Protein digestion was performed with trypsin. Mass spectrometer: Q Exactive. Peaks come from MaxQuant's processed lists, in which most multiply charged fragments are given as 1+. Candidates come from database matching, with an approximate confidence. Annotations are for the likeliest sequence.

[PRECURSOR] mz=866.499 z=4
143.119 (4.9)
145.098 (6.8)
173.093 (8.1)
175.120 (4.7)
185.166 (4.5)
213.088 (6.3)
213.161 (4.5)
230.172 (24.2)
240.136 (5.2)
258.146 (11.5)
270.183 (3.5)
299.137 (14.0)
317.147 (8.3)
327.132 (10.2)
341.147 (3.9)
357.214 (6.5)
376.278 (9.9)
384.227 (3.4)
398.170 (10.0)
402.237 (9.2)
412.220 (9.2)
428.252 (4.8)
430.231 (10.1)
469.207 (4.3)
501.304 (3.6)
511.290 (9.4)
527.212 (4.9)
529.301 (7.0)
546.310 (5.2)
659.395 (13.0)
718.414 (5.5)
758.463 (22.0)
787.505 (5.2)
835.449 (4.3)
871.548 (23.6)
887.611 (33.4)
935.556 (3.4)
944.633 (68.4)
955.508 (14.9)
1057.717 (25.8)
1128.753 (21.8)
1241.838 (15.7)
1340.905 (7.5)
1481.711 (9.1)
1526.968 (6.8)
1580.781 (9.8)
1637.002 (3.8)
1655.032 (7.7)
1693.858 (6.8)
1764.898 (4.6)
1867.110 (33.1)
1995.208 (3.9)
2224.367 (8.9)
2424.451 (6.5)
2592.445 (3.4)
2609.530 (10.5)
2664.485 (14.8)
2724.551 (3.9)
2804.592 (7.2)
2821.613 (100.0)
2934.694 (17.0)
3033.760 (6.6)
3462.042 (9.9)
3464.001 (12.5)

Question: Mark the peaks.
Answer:
376.278	y1 +K(tmt)
887.611	y4 +PGK(tmt)
944.633	y5 +G
1057.717	y6 +I
1128.753	y7 +A
1241.838	y8 +L
1340.905	y9 +V
1526.968	y11 +GE
1655.032	y12 +Q
1867.110	y14 +PD
2224.367	y15 +K(tmt)
2424.451	y17 +AE
2609.530	y19 +NA
2724.551	y20 +D
2821.613	y21 +P
2934.694	y22 +I
3033.760	y23 +V
173.093	b2 +TA
317.147	b4 +SG
430.231	b5 +I
529.301	b6 +V
2804.592	y21-NH3
299.137	b4-H2O
412.220	b5-H2O
511.290	b6-H2O
145.098	a2
402.237	a5
501.304	a6
185.166	int(IV-CO)
213.088	int(PD)
213.161	int(IV)
240.136	int(SGI-H2O)
258.146	int(SGI)
270.183	int(GIV)
327.132	int(PDN)
341.147	int(PDQ)
357.214	int(SGIV)
398.170	int(PDNA)
469.207	int(PDNAA)
527.212	int(PDQGE)
230.172	cleaved tag

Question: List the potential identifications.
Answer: TASGIVIPDNAAEK(tmt)PDQGEVLAIGPGK(tmt)K(tmt), probability 0.99

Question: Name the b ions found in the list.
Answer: b2, b4, b5 and b6.

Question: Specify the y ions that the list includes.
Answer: y1, y4, y5, y6, y7, y8, y9, y11, y12, y14, y15, y17, y19, y20, y21, y22 and y23.